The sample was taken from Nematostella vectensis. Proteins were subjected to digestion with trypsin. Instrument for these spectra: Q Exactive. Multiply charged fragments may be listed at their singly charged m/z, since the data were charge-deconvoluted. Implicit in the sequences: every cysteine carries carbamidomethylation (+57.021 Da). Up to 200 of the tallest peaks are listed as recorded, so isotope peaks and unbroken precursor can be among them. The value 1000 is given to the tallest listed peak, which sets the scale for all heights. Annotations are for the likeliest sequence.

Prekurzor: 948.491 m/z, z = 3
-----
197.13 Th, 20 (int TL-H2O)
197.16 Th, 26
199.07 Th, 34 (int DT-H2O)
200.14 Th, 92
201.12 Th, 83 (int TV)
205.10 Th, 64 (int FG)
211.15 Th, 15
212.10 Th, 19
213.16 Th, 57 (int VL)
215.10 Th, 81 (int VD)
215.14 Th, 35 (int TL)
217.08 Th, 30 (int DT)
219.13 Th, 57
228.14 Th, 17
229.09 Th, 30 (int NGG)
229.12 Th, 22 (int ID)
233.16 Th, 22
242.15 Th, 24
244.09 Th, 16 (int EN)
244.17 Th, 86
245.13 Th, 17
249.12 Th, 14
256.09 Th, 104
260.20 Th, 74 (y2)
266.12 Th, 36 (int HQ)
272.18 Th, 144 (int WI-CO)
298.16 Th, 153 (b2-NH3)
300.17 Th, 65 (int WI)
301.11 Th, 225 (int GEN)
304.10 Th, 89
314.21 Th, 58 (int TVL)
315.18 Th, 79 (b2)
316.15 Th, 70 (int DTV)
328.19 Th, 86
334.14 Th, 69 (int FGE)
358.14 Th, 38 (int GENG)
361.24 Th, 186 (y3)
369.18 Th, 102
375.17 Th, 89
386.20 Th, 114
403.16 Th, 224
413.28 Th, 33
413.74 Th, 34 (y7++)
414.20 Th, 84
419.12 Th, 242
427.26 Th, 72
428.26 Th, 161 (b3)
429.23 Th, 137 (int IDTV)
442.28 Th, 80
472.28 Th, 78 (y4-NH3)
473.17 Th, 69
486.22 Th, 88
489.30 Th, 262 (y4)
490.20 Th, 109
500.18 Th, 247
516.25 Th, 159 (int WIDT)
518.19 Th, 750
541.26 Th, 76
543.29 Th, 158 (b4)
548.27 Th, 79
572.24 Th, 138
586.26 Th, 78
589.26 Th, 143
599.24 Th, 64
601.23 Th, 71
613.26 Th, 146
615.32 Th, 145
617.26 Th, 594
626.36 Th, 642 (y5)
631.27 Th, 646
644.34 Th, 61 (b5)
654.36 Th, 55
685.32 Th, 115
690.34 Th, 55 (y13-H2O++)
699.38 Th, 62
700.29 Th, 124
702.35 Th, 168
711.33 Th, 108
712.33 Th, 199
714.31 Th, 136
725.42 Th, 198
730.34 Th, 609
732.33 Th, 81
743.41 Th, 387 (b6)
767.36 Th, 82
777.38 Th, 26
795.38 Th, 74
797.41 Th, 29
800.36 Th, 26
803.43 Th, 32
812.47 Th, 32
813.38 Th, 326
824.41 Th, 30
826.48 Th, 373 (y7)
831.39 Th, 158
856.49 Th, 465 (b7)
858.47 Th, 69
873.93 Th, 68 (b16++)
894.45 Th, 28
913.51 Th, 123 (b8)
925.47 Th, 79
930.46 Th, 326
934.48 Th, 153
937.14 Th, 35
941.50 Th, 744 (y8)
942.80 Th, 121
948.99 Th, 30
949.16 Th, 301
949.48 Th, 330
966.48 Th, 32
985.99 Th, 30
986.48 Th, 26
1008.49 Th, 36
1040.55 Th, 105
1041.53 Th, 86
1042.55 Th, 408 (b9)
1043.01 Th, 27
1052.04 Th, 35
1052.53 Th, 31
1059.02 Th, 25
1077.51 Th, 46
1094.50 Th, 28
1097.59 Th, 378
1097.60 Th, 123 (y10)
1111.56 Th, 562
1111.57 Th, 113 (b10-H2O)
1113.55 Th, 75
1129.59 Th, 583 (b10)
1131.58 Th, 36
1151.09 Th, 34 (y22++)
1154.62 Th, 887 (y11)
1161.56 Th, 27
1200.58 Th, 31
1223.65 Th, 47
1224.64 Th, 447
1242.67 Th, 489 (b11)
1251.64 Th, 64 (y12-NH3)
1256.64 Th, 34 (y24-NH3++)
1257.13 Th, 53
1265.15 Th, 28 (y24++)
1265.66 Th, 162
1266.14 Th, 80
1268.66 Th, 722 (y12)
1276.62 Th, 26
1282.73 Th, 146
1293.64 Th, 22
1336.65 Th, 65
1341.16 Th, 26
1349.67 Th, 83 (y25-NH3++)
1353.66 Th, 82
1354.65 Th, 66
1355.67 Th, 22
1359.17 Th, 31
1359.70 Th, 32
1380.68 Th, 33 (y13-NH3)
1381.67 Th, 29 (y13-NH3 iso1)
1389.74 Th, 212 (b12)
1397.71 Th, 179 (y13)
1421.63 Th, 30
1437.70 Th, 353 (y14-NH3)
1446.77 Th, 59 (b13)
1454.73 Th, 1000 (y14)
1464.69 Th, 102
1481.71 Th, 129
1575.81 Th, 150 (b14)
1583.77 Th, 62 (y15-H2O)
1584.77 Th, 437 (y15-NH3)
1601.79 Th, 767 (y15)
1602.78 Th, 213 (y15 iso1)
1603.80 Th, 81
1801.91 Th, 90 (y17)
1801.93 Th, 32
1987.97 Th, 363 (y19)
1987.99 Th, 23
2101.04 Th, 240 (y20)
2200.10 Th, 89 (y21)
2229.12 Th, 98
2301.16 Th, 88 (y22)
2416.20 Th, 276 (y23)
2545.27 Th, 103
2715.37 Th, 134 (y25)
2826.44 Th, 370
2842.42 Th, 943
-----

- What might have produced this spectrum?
  KWIDTVLGESIFGENGGVDTVHQTLK (99%)

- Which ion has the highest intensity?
  The peak at m/z 1454.73 belongs to y14, i.e. the last 14 residues (GENGGVDTVHQTLK), charge 1+.

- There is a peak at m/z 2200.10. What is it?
  At m/z 2200.10: y21, corresponding to the last 21 residues (VLGESIFGENGGVDTVHQTLK), charge 1+.